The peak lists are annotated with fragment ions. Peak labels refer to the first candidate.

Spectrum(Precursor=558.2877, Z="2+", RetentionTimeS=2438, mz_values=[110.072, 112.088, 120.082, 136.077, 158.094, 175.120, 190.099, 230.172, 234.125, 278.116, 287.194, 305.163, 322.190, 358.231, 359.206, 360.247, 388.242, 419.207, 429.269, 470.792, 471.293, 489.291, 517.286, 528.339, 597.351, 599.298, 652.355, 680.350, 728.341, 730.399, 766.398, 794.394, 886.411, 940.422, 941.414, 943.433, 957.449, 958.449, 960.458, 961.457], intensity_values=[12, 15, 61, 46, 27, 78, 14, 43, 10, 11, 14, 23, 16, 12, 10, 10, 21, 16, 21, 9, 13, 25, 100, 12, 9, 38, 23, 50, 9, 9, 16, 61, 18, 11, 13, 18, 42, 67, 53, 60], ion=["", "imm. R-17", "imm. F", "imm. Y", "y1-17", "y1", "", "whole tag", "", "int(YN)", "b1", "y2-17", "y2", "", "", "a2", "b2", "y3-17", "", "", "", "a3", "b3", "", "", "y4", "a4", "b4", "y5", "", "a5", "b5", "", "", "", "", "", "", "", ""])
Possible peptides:
* [TMT6plex]-GTEYNFR [very strong]
Modified residues: a TMT 6/10/11-plex tag on the N-terminus | Molecular formula: C47[13C]4H75N12[15N]O15 | Monoisotopic mass: 1114.5610 Da | Cleavages seen: 6 of 6 | Neutral mass: 1114.561 Da | Stretches of unproven order: none

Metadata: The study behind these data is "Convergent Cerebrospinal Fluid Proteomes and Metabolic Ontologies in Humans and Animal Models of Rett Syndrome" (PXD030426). Species listed for the study: Homo sapiens and Rattus norvegicus. Proteins were proteolysed with trypsin. Acquisition: HCD on Orbitrap Fusion Lumos.